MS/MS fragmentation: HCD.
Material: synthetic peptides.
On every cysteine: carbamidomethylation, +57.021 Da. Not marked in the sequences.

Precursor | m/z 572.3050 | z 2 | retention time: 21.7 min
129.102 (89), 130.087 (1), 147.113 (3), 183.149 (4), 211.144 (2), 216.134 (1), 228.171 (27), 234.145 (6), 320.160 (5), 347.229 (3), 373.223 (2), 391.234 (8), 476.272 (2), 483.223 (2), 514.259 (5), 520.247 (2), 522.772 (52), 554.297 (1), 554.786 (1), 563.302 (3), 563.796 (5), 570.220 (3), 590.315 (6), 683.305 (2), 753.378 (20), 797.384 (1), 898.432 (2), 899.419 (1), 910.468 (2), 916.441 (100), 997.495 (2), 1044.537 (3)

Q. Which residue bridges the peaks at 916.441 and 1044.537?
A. For a gap of 128.096, the match is lysine (K), with residue mass 128.095.

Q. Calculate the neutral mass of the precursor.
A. From (m/z − 1.00728) × 2 we get 1142.595 Da.

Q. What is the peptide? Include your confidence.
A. {"VKYYNELSK": "near certain, 99%"}

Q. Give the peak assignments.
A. 129.102 is y1-H2O, 130.087 is y1-NH3, 147.113 is y1, 211.144 is b2-NH3, 216.134 is y2-H2O, 228.171 is b2, 234.145 is y2, 347.229 is y3, 373.223 is b3-H2O, 391.234 is b3, 476.272 is y4, 514.259 is y8-NH3^2, 522.772 is y8^2, 554.297 is b4, 563.302 is prec-H2O^2, 563.796 is prec-NH3^2, 570.220 is int YYNE, 590.315 is y5, 753.378 is y6, 797.384 is b6, 898.432 is y7-H2O, 899.419 is y7-NH3, 910.468 is b7, 916.441 is y7, 997.495 is b8, 1044.537 is y8

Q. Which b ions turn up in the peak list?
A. b2, b3, b4, b6, b7 and b8.

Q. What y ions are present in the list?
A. y1, y2, y3, y4, y5, y6, y7 and y8.

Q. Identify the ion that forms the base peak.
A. Ion: y7. m/z: 916.441. Corresponds to the last 7 residues (YYNELSK), charge 1+.